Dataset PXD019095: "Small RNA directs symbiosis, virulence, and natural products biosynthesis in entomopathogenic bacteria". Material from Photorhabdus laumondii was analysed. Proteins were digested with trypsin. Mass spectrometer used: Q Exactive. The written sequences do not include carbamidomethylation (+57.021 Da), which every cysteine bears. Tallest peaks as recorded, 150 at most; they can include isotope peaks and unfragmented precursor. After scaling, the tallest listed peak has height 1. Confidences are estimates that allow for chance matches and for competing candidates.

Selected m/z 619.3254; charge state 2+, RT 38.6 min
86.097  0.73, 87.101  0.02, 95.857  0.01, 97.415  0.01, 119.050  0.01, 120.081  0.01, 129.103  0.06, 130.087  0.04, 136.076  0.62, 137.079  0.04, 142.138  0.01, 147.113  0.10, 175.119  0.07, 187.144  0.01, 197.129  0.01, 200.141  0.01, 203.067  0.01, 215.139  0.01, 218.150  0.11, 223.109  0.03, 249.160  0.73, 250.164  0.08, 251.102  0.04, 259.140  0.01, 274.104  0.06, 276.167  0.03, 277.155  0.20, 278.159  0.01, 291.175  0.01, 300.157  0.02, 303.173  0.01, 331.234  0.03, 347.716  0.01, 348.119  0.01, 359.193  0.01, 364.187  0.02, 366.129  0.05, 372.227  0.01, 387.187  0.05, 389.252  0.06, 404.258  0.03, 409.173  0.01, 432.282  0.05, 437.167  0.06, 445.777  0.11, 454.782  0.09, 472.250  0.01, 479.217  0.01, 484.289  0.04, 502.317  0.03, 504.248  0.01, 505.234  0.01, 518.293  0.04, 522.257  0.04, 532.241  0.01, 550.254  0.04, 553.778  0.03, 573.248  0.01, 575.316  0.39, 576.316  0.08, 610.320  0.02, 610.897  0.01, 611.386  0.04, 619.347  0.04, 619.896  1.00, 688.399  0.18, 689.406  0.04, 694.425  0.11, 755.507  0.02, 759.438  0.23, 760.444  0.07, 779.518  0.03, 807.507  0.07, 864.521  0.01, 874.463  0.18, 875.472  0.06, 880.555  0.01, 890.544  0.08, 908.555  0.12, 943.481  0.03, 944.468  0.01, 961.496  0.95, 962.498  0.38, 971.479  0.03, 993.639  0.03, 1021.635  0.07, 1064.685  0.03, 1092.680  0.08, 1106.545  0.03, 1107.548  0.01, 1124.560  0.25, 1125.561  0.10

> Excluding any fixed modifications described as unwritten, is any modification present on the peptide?
No reportable modification.

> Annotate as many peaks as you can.
m/z 175.12: y1+ +R
m/z 276.17: y2+ +T
m/z 389.25: y3+ +L
m/z 518.29: y4+ +E
m/z 575.32: y5+ +G
m/z 688.40: y6+ +I
m/z 759.44: y7+ +A
m/z 874.46: y8+ +D
m/z 961.50: y9+ +S
m/z 1124.56: y10+ +Y
m/z 277.16: b2+ +IY
m/z 364.19: b3+ +S
m/z 479.22: b4+ +D
m/z 550.25: b5+ +A
m/z 372.23: y3-NH3+
m/z 943.48: y9-H2O+
m/z 472.25: y9-H2O++
m/z 1106.55: y10-H2O+
m/z 553.78: y10-H2O++
m/z 532.24: b5-H2O+
m/z 944.47: b9-H2O+
m/z 249.16: a2+
m/z 522.26: a5+
m/z 610.32: precursor-H2O++
m/z 187.14: int(LT-CO)
m/z 197.13: int(LT-H2O)
m/z 203.07: int(SD)
m/z 215.14: int(LT)
m/z 223.11: int(YS-CO)
m/z 251.10: int(YS)
m/z 274.10: int(SDA)
m/z 300.16: int(DAI)
m/z 348.12: int(YSD-H2O)
m/z 366.13: int(YSD)
m/z 387.19: int(SDAI)
m/z 437.17: int(YSDA)
m/z 86.10: immonium L/I
m/z 136.08: immonium Y
m/z 87.10: immonium L/I isotope
m/z 137.08: immonium Y isotope
m/z 250.16: a2+ isotope
m/z 278.16: b2+ isotope
m/z 576.32: y5+ isotope
m/z 689.41: y6+ isotope
m/z 760.44: y7+ isotope
m/z 875.47: y8+ isotope
m/z 962.50: y9+ isotope
m/z 1107.55: y10-H2O+ isotope
m/z 1125.56: y10+ isotope

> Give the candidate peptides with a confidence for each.
* IYSDAIGELTR, 0.99
Probably co-isolated: RVVEPLITLAK (2+), giving y1+ 147.11, y2+ 218.15, y3+ 331.23, y4+ 432.28, b4+ 484.29, b6+ 694.43, y7+ 755.51, b7+ 807.51, b8+ 908.56, b9+ 1021.64, b10+ 1092.68